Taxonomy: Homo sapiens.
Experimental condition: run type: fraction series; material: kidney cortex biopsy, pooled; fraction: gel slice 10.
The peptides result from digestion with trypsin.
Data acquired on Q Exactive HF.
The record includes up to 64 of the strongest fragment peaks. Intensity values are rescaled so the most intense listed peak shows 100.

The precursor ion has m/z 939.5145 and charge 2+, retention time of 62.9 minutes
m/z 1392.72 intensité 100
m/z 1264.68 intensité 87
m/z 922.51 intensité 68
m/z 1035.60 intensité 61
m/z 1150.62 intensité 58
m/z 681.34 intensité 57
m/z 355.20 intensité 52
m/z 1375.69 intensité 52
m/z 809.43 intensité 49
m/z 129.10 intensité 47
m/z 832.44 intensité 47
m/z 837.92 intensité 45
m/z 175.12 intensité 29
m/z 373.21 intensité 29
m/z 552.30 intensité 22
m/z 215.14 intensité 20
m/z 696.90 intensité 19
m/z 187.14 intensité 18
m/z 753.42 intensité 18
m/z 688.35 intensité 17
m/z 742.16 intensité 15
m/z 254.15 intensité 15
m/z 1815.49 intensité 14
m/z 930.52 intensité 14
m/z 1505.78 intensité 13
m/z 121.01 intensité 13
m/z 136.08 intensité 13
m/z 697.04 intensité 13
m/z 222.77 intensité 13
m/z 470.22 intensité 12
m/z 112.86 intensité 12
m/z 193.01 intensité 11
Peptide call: LTGTIQNDILKEFMVR (99%)
Mods: none
Molecular formula: C83H140N22O25S
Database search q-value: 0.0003
Order not fixed by the main ion series: L1-T2, G3-T4, F13-V15
Peak assignments:
175.12: y1
187.14: a2
215.14: b2
254.15: b3-H2O
355.20: b4-H2O
373.21: b4
552.30: y4
681.34: y5
688.35: y11-NH3²⁺
753.42: y12²⁺
809.43: y6
832.44: y14²⁺
922.51: y7
930.52: parent-H2O²⁺
1035.60: y8
1150.62: y9
1264.68: y10
1375.69: y11-NH3
1392.72: y11